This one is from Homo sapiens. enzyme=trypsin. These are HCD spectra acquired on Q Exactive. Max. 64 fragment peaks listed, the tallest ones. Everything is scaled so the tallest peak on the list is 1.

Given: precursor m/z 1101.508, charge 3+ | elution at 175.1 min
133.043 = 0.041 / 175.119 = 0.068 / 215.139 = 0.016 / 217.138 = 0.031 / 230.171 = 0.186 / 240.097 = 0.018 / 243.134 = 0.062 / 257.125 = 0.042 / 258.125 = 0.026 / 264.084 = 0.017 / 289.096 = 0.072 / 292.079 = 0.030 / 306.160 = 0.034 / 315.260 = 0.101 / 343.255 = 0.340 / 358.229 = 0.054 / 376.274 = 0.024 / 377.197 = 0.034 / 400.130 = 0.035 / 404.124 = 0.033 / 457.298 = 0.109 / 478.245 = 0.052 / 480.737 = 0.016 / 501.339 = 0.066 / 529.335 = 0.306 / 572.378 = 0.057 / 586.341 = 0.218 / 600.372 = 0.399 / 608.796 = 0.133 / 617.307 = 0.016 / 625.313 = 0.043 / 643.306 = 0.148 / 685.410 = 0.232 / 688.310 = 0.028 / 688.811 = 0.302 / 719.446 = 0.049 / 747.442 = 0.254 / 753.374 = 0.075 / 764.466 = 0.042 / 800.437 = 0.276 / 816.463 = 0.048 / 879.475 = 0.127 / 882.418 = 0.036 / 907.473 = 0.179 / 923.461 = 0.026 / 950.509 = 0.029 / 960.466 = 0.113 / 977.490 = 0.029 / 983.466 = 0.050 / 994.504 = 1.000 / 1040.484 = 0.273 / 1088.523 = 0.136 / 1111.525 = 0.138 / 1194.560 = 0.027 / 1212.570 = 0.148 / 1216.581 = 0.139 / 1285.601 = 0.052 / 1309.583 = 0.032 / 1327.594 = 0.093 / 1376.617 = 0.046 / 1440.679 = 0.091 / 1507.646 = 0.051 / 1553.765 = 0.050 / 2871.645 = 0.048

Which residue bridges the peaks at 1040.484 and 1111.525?
The step is 71.041; alanine (A) has residue mass 71.037 and matches it.

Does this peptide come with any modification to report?
Yes, this peptide carries a TMT 6/10/11-plex tag on the N-terminus, carbamidomethylation on C6 and carbamidomethylation on C9.

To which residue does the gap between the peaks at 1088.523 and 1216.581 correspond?
The gap equals 128.058 and corresponds to glutamine (Q), which has a residue mass of 128.059.

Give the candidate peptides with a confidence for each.
[+229.1629]-QVEVDC[+57.0215]QQC[+57.0215]MLEILDTAGTEQFTAMR (90%)

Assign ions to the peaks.
175.119 is y1, 306.160 is y2, 377.197 is y3, 478.245 is y4, 625.313 is y5, 753.374 is y6, 882.418 is y7, 983.466 is y8, 1040.484 is y9, 1111.525 is y10, 1212.570 is y11, 1327.594 is y12, 1440.679 is y13, 1553.765 is y14, 1309.583 is y22^2+, 358.229 is b1, 457.298 is b2, 586.341 is b3, 685.410 is b4, 800.437 is b5, 960.466 is b6, 1088.523 is b7, 1216.581 is b8, 1376.617 is b9, 1507.646 is b10, 1194.560 is y11-H2O, 404.124 is int(DC[+57.0215]Q), 133.043 is Imm-C(cam), 230.171 is cleaved tag

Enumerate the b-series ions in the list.
b1, b2, b3, b4, b5, b6, b7, b8, b9 and b10.

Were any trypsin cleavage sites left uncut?
None present.